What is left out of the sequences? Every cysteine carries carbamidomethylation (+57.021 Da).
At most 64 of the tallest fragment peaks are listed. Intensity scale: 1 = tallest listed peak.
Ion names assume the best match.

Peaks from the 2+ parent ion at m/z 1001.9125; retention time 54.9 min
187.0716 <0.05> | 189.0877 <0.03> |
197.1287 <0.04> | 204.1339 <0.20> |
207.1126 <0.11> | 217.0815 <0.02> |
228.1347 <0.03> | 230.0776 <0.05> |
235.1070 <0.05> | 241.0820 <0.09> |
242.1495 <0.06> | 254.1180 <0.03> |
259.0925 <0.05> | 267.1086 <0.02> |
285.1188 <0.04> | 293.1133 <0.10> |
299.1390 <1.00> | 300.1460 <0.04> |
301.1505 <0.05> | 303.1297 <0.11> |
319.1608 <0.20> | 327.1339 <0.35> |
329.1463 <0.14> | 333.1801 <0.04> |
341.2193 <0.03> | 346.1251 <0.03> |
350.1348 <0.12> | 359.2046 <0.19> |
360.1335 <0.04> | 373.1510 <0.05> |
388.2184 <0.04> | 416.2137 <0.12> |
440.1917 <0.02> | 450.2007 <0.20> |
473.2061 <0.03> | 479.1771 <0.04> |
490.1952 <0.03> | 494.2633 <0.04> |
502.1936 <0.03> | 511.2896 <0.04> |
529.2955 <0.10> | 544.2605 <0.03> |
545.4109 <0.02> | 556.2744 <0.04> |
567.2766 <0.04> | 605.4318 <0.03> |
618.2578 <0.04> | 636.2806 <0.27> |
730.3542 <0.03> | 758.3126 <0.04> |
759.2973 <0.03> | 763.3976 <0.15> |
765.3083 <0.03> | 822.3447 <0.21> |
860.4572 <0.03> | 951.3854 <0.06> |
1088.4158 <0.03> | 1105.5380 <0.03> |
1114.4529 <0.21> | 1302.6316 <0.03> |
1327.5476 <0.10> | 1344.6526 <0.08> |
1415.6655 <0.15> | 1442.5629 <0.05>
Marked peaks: 204.1339 -> y2+ | 319.1608 -> y3+ | 450.2007 -> y4+ | 636.2806 -> y5+ | 822.3447 -> y7+ | 951.3854 -> y8+ | 1114.4529 -> y9+ | 1327.5476 -> y12+ | 327.1339 -> b2+ | 490.1952 -> b3+ | 301.1505 -> y3-H2O+ | 299.1390 -> a2+ | 187.0716 -> internal AD | 207.1126 -> internal YA-CO | 230.0776 -> internal DGG | 235.1070 -> internal YA | 293.1133 -> internal YE | 329.1463 -> internal DGGV | 350.1348 -> internal YAD | 373.1510 -> internal GEW | 479.1771 -> internal YEGE | 502.1936 -> internal EGEW
Rank 1: YYYADGGVYEGEWMDGK, 99%
Modified residues: none
Molecular formula: C92H119N19O30S
Theoretical neutral mass: 2001.8091 Da
Precursor error: +0.7 ppm
Bond coverage: 10 of 16
Species: Leishmania mexicana
Precursor neutral mass: 2001.810 Da
Order not shown by the fragments: A4-D5, G6-V8, G11-E12, G16-K17

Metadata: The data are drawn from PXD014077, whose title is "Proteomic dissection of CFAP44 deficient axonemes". In terms of species, the sample is from Leishmania mexicana MHOM/GT/2001/U1103. Conditions of this sample: strain: MHOM/GT/2001/U1103 Cas9 T7; material: flagellar skeletons (axonemes) of promastigotes; genotype: parental (Cas9 T7); extract: detergent- and salt-insoluble flagellar skeleton fraction. Digestion enzyme: trypsin. Acquired on Q Exactive with HCD.